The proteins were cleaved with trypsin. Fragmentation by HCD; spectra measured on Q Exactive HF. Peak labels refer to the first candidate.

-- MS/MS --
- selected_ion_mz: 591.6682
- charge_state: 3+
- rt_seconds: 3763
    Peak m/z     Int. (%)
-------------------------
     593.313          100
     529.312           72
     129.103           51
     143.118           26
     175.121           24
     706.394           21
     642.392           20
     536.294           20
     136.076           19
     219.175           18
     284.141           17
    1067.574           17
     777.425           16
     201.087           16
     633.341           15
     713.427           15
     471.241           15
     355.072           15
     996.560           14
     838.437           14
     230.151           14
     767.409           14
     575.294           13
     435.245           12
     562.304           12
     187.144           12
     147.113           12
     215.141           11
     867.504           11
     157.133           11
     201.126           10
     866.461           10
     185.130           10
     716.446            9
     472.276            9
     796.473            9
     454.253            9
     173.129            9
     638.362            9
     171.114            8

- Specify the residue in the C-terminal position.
  Arginine, symbol R.

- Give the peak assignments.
  175.121 y1 +R; 435.245 y3 +LM[Oxidation]; 536.294 y4 +T; 593.313 y5 +G; 706.394 y6 +L; 777.425 y7 +A; 230.151 b2 +TK; 796.473 b7; 867.504 b8 +A; 996.560 b9 +E; 1067.574 b10 +A; 529.312 y5-CH4SO; 575.294 y5-H2O; 642.392 y6-CH4SO

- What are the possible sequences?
    TKPWIGLAEALGTLM[Oxidation]R: 99%